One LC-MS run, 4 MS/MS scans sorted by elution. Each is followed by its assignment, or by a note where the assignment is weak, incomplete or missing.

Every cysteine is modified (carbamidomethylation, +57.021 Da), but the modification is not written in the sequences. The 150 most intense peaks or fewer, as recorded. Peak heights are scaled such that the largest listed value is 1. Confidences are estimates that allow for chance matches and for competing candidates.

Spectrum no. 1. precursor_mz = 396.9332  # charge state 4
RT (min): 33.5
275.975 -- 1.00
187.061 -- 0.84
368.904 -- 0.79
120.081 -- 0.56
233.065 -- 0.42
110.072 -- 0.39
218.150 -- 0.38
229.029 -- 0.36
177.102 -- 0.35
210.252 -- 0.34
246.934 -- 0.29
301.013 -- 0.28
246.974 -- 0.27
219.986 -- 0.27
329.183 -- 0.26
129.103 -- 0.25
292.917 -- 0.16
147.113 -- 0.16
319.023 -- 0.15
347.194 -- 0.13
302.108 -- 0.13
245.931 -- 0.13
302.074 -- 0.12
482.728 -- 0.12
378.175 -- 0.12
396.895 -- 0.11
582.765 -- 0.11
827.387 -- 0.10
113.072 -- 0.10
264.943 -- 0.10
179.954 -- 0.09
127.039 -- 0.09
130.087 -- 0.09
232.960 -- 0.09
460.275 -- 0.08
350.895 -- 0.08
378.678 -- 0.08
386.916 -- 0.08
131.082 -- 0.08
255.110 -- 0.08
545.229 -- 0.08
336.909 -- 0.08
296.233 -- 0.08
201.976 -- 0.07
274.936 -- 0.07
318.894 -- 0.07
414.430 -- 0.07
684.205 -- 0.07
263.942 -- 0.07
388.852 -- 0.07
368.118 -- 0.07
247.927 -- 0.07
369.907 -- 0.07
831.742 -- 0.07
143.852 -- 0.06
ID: GGTGFAEHDDHLEAK as its M+1 isotope
Estimated probability: 0.99
Modified residues: none
Calculated mass: 1582.7012 Da
Bond coverage: 7 of 14
Interpreted peaks: y1 +K = 147.11, y2 +A = 218.15, y3 +E = 347.19, y4 +L = 460.28, y7 +DDH = 827.39, y8^2+ +H = 482.73, y10^2+ +AE = 582.77, y10^3+ = 388.85, y1-H2O = 129.10, y1-NH3 = 130.09, y3-H2O = 329.18, b4-H2O = 255.11, int(HDD) = 368.12, H immonium = 110.07, F immonium = 120.08

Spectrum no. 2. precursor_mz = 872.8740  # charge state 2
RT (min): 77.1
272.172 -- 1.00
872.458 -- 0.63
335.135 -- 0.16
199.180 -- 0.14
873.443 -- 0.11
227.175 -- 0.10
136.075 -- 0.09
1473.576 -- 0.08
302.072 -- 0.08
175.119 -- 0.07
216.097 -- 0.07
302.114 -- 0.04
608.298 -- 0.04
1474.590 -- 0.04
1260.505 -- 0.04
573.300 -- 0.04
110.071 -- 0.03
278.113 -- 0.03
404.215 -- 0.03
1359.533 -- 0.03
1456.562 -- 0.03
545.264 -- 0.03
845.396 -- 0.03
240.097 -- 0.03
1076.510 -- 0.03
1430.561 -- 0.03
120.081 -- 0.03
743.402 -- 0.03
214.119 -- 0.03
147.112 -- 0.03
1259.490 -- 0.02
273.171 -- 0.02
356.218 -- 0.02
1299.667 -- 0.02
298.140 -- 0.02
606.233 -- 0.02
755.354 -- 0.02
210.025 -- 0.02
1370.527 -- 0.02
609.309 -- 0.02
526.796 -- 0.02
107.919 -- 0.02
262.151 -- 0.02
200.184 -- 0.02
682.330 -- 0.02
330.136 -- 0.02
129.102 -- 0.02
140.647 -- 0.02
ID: [Carbamyl]-AYGMSAFEYHGTDPR
Estimated probability: 0.90
Modified residues: carbamylation on the N-terminus
Calculated mass: 1743.7311 Da
Bond coverage: 7 of 14
Interpreted peaks: y1 +R = 175.12, y2 +P = 272.17, y5 +GTD = 545.26, y6 +H = 682.33, y7 +Y = 845.40, b2 +[Carbamyl]-AY = 278.11, b3 +G = 335.14, b13 = 1473.58, b6-H2O = 606.23, H immonium = 110.07, F immonium = 120.08, Y immonium = 136.08, b13 iso1 = 1474.59

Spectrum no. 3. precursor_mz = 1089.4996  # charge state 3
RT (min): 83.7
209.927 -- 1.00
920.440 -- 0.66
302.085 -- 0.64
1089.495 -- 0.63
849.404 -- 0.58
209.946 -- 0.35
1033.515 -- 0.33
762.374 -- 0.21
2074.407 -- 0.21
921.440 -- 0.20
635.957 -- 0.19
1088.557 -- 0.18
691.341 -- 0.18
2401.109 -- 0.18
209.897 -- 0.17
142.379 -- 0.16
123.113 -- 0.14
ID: MKEITGSGIFSVYEENDDSELASANSATNGK as its M+2 isotope
Estimated probability: 0.50
Other contenders: MKEITGSGIFSVYEEN[Deamidated]DDSELASANSATNGK as its M+1 isotope 0.05
Interpreted peaks for the first candidate: y7 = 691.34, y8 +A = 762.37, y9 +S = 849.40, y10 +A = 920.44, y11 +L = 1033.52, y10 iso1 = 921.44

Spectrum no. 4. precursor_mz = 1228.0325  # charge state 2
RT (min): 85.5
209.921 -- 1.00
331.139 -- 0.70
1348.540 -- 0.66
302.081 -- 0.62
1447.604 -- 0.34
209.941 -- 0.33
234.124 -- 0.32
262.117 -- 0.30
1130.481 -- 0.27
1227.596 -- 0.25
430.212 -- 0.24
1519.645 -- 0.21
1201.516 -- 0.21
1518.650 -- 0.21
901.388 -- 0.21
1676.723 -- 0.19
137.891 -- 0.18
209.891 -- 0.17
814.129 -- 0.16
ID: NFSVNSESAAVM[Oxidation]ANDDTDTFFR as its M+1 isotope
Estimated probability: 0.90
Modified residues: oxidation on M12
Calculated mass: 2453.0441 Da
Bond coverage: 8 of 21
Interpreted peaks: y7 = 901.39, y9 +ND = 1130.48, y10 +A = 1201.52, y11 +M[Oxidation] = 1348.54, y12 +V = 1447.60, y13 +A = 1518.65, y15 +SA = 1676.72, b2 +NF = 262.12, b3-H2O = 331.14, b4-H2O = 430.21, a2 = 234.12, y13 iso1 = 1519.65

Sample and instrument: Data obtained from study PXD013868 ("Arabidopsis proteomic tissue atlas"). Organism: Arabidopsis thaliana. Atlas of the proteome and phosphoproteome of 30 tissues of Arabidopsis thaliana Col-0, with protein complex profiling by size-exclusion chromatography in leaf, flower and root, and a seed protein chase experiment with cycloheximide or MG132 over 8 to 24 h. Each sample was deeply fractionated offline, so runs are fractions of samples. Sample details: strain: Columbia-0; genotype: wild type. The digest was prepared with trypsin. For these measurements the instrument was Q Exactive HF and fragmentation was done by HCD.